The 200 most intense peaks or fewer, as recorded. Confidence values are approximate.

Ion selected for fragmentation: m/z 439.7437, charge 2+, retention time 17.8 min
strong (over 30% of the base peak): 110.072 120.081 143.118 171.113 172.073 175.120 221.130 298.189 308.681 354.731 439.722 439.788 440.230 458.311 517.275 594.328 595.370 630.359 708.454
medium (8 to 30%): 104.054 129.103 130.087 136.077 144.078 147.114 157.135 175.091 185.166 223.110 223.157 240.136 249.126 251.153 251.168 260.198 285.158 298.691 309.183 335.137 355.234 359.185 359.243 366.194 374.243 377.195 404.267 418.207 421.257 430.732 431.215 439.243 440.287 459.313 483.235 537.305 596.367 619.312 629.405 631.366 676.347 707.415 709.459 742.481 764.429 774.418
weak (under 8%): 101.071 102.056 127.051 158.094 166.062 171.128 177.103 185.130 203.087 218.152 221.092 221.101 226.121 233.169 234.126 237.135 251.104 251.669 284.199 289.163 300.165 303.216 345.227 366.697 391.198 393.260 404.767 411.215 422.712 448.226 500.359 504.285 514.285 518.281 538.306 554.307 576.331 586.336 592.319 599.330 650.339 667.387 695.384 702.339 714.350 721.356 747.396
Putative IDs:
1. TFIVENR	highly likely, 95%
Mods: none
Molecular formula: C39H63N11O12
Calculated mass: 877.4658 Da
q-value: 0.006
Protein match: Methyltransferase domain-containing protein (C3Y92_10230, A0A4V0YQV1)
Protein positions: 133-139
Residues the ladder does not order: T1-F2
Labelled peaks:
imm(E)	102.056
imm(F)	120.081
y1-NH3	158.094
y1	175.120
a2	221.130
b2	249.126
y2	289.163
y3	418.207
prec-H2O^2	430.732
y4	517.275
y4 isotope	518.281
y5	630.359
y5 isotope	631.366
Likely also present: AVLHVALR/2 at m/z 439.78, with b2 171.113, b3 284.199, y3 359.243, b4 421.257, y4 458.311, y5 595.370, y6 708.454

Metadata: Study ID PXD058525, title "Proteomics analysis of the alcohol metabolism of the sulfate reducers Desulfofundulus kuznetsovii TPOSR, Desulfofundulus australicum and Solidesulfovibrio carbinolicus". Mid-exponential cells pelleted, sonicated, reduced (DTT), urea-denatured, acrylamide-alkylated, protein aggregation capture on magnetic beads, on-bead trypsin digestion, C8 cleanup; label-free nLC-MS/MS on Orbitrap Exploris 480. Sample conditions: material: cells; genotype: wild type; treatment: electron donor: methanol; dose: 20 mM; medium: sulfate basal medium with cobalt and vitamin B12; time: mid-exponential phase. The peptides result from digestion with trypsin. The fragmentation method was HCD, and the measurements were made on Orbitrap Exploris 480.